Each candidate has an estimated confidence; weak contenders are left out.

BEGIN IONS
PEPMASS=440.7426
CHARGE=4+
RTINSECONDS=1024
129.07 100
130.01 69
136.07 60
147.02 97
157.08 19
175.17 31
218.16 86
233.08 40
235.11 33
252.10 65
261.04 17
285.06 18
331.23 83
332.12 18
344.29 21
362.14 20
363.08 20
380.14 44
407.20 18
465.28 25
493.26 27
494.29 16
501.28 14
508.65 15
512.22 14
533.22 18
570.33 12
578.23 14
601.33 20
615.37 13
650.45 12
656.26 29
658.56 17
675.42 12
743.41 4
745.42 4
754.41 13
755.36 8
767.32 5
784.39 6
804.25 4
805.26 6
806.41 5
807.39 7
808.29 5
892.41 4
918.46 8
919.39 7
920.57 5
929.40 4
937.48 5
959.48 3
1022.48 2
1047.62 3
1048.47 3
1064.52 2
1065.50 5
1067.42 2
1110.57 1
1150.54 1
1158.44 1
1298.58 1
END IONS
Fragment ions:
  147.02 y1
  218.16 y2
  331.23 y3
  501.28 y5
  615.37 y6
  252.10 b2
  380.14 b3
  493.26 b4
  656.26 b5
  784.39 b6
  658.56 b11^2+
  807.39 b14^2+
  129.07 y1-18
  959.48 y9-17
  235.11 b2-17
  362.14 b3-18
  363.08 b3-17
  767.32 b6-17
  1298.58 b11-18
  465.28 a4
  136.07 immonium Y
Peptide call: NHQLYKPYTNGIIAK (99%)
Modifications: none | Molecular formula: C81H126N22O22 | Backbone bonds with an ion: 11 of 14 | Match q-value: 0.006 | From protein: Glycerol-3-phosphate acyltransferase 4 (GPAT4, Q86UL3) | Residues: 69-83 | Protein's organism: Homo sapiens | Precursor neutral mass: 1758.941 Da | Residues whose order the peaks leave open: N1-H2, P7-T9

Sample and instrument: Organism(s): Homo sapiens. Sample conditions: strain: HEK; material: cell lysate; extract: GFP-Trap immunoprecipitation, on-bead trypsin/LysC digest; time: 2 days after transfection. Proteins were digested with trypsin. Acquisition details: instrument Orbitrap Fusion, fragmentation HCD. The fragment scans are low resolution (about ±0.5 m/z).